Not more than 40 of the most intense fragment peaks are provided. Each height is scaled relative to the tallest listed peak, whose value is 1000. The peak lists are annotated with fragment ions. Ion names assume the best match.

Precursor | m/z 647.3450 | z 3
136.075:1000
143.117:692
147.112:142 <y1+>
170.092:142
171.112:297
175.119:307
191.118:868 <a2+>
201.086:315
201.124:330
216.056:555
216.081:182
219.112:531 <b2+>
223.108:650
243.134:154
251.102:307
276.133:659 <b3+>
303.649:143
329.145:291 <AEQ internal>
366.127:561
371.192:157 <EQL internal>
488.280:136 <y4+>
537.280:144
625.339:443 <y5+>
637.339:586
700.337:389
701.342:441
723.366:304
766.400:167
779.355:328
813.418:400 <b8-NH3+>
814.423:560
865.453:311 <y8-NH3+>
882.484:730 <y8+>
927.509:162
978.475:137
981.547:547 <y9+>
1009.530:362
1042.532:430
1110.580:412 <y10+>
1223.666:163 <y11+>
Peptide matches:
  AFGIAEQLEVGTVHINNK | 0.99
Monoisotopic mass: 1939.0163 Da
Share of listed intensity explained: 38%
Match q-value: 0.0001
Source protein: NADP-dependent glyceraldehyde-3-phosphate dehydrogenase (gapN, Q59931)
Position in protein: 417-434
Taxon: Streptococcus mutans

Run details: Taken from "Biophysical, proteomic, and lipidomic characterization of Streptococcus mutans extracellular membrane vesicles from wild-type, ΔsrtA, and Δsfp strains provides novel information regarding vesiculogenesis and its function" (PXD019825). The specimen is from Streptococcus mutans serotype C. Recorded for this sample: material: cytoplasmic membrane; medium: Terleckyj defined medium; genotype: srtA deletion. Digested with trypsin. Mass spectrometer: Q Exactive HF.